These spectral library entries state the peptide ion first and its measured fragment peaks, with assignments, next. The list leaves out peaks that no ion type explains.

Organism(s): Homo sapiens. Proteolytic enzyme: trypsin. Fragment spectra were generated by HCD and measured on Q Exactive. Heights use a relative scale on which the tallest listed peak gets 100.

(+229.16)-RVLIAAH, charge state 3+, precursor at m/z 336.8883
    156.077=100 y1
    193.639=19 b1^2
    227.114=9 y2
    230.170=36 whole tag
    298.151=7 y3
    299.715=20 b3^2
    356.257=19 b4^2
    386.270=6 b1
    391.776=33 b5^2
    411.235=7 y4
    468.313=31 b2-17
    581.398=19 b3-17
    598.425=9 b3
    765.520=5 b5-17
Confidence: almost certain

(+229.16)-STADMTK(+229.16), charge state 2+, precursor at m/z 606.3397
    230.170=100 whole tag
    289.207=11 a1
    317.202=22 b1
    376.276=34 y1
    390.255=5 a2
    418.250=10 b2
    477.325=15 y2
    489.286=8 b3
    597.335=9 precursor-18^2
    604.314=76 b4
    608.364=44 y3
    723.390=11 y4
    735.352=14 b5
    794.427=8 y5
    836.401=8 b6
    895.474=14 y6
Confidence: almost certain